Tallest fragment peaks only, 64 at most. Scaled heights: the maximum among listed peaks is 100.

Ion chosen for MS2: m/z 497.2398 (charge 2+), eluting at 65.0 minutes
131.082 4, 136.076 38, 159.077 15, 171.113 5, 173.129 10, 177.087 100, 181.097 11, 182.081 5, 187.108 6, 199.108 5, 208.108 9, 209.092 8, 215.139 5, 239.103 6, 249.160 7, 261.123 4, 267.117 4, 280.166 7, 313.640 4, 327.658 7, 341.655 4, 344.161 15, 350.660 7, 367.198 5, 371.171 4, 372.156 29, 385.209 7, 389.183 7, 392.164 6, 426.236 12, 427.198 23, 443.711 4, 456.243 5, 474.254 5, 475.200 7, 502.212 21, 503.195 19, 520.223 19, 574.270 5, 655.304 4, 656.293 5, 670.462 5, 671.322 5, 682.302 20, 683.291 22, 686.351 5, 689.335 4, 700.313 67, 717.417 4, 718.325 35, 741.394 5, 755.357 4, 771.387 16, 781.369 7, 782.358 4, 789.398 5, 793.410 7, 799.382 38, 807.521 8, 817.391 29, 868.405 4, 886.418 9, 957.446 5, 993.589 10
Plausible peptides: {"QPYMPTVSA": 0.99}
Monoisotopic mass: 992.4637 Da
Share of listed intensity explained: 65%
Protein match: Methionine--tRNA ligase, cytoplasmic (MARS1, P56192)
Precursor neutral mass: 992.465 Da
Residues the ladder does not order: Q1-Y3, P5-T6, S8-A9
What each peak is:
y2 177.087
b6-H2O 700.313
imm Y 136.076
b7-H2O 799.382
b6 718.325
b3-NH3 372.156
b7 817.391
b4-H2O 502.212
b4-NH3 503.195
b4 520.223
y2-H2O 159.077
internal PT-H2O 181.097
b8-H2O 886.418
b2-H2O 208.108
b2-NH3 209.092
b3 389.183
internal PTVS 385.209
internal PYM 392.164
internal VS 187.108
a7 789.398
internal PT 199.108
y5-H2O 456.243
internal PT-CO 171.113
y5 474.254
b3-H2O 371.171
internal PYMPTV 689.335
internal PY 261.123

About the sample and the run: Sampled organism(s): Homo sapiens. Sample details: material: primary tumor tissue (large intestine); clinical group: mucinous adenocarcinoma; extract: HLA class I peptides (W6/32 immunoprecipitation). The spectra come from peptides that were not subjected to protease digestion. The peptides were measured on Orbitrap Ascend.